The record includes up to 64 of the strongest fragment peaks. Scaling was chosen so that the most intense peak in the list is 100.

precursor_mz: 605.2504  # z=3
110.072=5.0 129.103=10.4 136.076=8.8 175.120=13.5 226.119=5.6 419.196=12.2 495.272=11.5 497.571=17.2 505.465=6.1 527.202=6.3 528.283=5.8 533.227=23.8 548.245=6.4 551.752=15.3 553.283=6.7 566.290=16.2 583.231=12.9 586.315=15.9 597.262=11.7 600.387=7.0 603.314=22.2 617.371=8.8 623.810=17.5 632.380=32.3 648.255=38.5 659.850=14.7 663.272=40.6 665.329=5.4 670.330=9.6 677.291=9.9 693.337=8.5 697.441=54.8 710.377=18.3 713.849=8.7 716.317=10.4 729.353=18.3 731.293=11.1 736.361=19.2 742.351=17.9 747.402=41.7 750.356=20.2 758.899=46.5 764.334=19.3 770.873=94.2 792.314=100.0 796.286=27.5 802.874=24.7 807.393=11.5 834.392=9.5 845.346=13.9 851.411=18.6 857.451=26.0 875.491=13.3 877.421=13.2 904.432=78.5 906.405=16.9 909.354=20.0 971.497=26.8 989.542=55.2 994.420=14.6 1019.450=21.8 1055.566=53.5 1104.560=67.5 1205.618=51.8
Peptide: DFREDELNM[Oxidation]DNEDR [almost certain, 99%]
Calculated mass: 1812.7221 Da
Precursor error: +4.0 ppm
Share of listed intensity explained: 20%
Bond coverage: 9 of 13
Species: Toxoplasma gondii
Order not shown by the fragments: D1-R3, N11-D13
Fragment assignments:
- y1, 175.120
- b3, 419.196
- y4, 533.227
- b4, 548.245
- y5, 648.255
- b5, 663.272
- y6-CH4SO, 731.293
- b6, 792.314
- y7, 909.354
- b8, 1019.450

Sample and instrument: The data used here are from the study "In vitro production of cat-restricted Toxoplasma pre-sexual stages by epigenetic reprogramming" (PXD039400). Species in the dataset: Homo sapiens and Toxoplasma gondii RH. Sample conditions: strain: RH AP2XII-1 mAID / AP2XI-2 mAID; material: infected human foreskin fibroblast cells; genotype: AP2XII-1 and AP2XI-2 conditional double knockdown (auxin-inducible degron); treatment: indole-3-acetic acid (AP2 depletion); time: 48 h; medium: DMEM with 10% fetal bovine serum. Protease for the digest: trypsin. MS used: Q Exactive HF.